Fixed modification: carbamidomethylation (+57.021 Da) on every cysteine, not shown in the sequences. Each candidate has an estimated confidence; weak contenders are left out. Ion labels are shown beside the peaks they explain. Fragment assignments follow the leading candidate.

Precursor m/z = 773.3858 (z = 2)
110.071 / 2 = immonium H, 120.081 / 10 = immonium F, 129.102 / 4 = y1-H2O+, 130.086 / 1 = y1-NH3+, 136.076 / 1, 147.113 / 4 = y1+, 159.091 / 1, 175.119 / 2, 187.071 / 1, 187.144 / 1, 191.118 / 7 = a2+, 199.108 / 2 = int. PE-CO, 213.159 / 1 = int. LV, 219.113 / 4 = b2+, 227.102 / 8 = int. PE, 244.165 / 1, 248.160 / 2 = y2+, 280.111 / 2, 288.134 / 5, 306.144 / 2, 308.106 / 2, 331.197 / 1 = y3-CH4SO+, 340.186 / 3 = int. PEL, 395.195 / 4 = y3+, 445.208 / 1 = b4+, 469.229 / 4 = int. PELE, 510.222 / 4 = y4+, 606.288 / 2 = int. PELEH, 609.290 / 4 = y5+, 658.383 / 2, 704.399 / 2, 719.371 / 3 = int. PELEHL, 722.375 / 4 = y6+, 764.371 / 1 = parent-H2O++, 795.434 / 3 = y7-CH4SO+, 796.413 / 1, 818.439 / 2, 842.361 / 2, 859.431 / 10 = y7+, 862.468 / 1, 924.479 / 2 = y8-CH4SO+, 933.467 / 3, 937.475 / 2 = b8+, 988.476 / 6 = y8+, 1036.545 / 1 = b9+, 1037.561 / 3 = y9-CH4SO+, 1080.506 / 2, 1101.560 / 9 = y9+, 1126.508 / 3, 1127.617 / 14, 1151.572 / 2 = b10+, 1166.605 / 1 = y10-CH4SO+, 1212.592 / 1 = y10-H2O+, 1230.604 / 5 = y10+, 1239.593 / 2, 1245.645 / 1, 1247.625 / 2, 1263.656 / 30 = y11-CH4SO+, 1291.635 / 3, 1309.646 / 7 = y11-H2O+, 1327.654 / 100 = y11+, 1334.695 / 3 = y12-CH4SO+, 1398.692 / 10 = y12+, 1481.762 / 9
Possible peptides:
#1 FAPELEHLVDM[+15.9949]TK (prob. 0.99)
Modified residues: oxidation on M11 | Theoretical neutral mass: 1544.7545 Da | Precursor mass error: +1.7 ppm | Observed mass: 1544.757 Da

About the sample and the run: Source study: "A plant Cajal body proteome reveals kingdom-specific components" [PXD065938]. The biological material was derived from Nicotiana benthamiana. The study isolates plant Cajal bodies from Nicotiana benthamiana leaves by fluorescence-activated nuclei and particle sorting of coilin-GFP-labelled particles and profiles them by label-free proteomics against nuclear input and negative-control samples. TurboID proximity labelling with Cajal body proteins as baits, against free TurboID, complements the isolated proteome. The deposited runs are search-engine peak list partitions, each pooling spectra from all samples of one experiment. Formaldehyde-fixed leaves; FANS then FAPS of CoilinA-GFP particles, ultracentrifugation; or TurboID biotin labelling with streptavidin enrichment. SDS-PAGE in-gel digestion, C18 StageTips; nanoLC-MS/MS on Exploris 480 (top20 HCD) or Q Exactive HF (top7). Experimental condition: material: leaf nuclear fractions and isolated Cajal bodies; extract: fluorescence-activated sorted nuclei and particles, crosslink reversed; method: label-free, Orbitrap Exploris 480, top20 HCD; pooled peak list. Proteins were cut into peptides with trypsin. Fragments with a clear isotope pattern were recalculated as singly charged ions.